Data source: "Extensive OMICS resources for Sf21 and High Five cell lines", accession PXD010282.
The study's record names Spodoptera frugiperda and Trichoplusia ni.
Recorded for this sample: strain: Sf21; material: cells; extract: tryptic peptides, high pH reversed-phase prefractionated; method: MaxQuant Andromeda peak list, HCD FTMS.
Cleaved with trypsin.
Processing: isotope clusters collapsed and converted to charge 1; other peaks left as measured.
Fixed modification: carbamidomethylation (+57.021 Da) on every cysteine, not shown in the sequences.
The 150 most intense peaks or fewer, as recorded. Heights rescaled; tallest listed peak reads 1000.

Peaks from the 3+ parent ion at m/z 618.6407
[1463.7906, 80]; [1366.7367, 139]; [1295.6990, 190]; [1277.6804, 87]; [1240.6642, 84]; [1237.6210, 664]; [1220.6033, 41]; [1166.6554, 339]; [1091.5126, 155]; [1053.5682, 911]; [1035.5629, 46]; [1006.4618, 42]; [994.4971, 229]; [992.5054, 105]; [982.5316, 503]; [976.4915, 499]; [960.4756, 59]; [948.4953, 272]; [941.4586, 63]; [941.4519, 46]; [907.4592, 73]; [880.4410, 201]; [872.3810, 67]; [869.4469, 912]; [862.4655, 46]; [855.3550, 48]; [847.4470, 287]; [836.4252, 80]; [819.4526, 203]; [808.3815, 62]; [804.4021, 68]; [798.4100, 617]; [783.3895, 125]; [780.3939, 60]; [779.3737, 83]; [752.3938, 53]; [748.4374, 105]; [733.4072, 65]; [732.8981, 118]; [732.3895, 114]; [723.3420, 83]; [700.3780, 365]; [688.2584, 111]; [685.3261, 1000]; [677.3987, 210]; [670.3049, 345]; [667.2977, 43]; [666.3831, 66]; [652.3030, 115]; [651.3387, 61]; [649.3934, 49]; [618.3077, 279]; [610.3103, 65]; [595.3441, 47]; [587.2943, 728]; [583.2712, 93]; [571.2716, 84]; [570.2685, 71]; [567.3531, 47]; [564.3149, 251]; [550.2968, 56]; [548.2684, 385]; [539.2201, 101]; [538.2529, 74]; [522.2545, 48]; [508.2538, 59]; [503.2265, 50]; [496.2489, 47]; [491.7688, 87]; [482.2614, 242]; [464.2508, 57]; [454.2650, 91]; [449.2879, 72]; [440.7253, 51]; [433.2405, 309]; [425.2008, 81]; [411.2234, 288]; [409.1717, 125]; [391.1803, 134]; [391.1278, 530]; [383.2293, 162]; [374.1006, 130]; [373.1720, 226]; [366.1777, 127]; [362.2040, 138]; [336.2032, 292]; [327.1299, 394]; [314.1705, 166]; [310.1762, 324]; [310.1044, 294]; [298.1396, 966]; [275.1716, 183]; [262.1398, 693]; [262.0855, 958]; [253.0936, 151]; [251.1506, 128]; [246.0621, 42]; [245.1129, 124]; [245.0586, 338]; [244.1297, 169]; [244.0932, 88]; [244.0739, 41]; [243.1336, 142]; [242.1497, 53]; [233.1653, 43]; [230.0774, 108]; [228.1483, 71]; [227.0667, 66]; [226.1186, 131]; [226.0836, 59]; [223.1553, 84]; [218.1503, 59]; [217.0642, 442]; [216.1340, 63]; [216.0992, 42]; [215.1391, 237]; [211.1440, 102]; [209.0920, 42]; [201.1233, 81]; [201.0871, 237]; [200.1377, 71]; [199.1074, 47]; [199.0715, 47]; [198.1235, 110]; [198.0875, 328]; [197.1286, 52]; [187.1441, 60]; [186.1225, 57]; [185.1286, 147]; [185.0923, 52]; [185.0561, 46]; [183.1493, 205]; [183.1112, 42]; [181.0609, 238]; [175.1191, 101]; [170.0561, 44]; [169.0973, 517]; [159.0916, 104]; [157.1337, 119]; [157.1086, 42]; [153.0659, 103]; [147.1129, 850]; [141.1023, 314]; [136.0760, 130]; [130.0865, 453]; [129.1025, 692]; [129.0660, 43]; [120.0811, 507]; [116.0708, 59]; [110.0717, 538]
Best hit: M[Oxidation]NEPAEIALALHDASGAK (secure)
Modifications: oxidation on M1
Molecular formula: C78H128N22O28S
Intensity explained: 47%
Cleavages seen: 16 of 17
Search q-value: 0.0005
Order not fixed by the main ion series: M1-N2
Annotation:
- 110.0717: immonium H
- 129.1025: y1-H2O
- 130.0865: y1-NH3
- 147.1129: y1
- 198.0875: b2-CH4SO
- 200.1377: y2-H2O
- 201.1233: y2-NH3
- 216.0992: int ASG
- 218.1503: y2
- 244.0739: b2-H2O
- 245.0586: b2-NH3
- 246.0621: b2-NH3 M+1
- 262.0855: b2
- 275.1716: y3
- 298.1396: int EPA
- 314.1705: int AEI
- 327.1299: b3-CH4SO
- 362.2040: y4
- 366.1777: int LHD
- 374.1006: b3-NH3
- 391.1278: b3
- 411.2234: int PAEI
- 433.2405: y5
- 482.2614: int PAEIA
- 491.7688: y10++
- 548.2684: y6
- 595.3441: int PAEIAL
- 685.3261: y7
- 688.2584: b6
- 732.3895: y15++
- 780.3939: y8-H2O
- 798.4100: y8
- 808.3815: b8-CH4SO
- 855.3550: b8-NH3
- 869.4469: y9
- 872.3810: b8
- 982.5316: y10
- 992.5054: b10-CH4SO
- 1035.5629: y11-H2O
- 1053.5682: y11
- 1166.6554: y12
- 1277.6804: y13-H2O
- 1295.6990: y13
- 1366.7367: y14
- 1463.7906: y15